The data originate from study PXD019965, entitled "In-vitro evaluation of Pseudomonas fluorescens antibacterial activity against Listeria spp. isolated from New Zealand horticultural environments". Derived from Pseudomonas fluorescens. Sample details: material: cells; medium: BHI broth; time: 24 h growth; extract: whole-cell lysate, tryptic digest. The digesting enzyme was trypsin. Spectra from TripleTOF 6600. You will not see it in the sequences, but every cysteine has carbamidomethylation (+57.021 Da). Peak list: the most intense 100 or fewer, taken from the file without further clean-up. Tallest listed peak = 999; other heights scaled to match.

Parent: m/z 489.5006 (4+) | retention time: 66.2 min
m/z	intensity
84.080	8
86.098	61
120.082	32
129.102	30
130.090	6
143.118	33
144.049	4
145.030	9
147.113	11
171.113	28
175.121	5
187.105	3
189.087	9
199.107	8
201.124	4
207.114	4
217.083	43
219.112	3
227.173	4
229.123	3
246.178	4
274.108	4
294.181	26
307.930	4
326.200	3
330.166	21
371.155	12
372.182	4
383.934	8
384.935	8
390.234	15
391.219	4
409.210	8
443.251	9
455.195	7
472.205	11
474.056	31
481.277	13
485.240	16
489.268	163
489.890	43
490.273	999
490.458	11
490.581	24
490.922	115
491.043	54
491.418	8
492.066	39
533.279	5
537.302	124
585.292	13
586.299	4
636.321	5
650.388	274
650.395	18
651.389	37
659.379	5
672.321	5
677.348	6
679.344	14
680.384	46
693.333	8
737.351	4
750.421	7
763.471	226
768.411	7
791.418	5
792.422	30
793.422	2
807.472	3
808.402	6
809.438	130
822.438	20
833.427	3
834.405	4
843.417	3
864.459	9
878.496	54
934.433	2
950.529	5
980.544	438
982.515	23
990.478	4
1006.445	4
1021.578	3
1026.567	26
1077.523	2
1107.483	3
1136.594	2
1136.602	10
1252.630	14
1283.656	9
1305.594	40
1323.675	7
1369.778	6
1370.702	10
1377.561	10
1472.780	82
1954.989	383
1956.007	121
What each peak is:
147.113 y(1)
294.181 y(2)
409.210 y(3)
537.302 y(4)
650.388 y(5)
822.438 y(7)
950.529 y(8)
1021.578 y(9)
1136.602 y(10)
1283.656 y(11)
1370.702 y(12)
199.107 b(2)
472.205 b(5)
585.292 b(6)
672.321 b(7)
934.433 b(9)
1305.594 b(13)
129.102 y(1)-H2O
677.348 y(12)-NH3²⁺
171.113 a(2)
485.240 parent-NH3⁴⁺
1954.989 parent
371.155 internal-PTGD
84.080 immonium K-NH3
86.098 immonium L/I
120.082 immonium F
586.299 b(6) 13C
651.389 y(5) 13C
1956.007 parent 13C
Top candidate: TPTGDLSFDAKGDLKDFK - near certain, 99%
Molecular formula: C87H135N21O30 | Neutral mass: 1953.973 Da | Residues the ladder does not order: T1-P2, T3-D5, G12-D13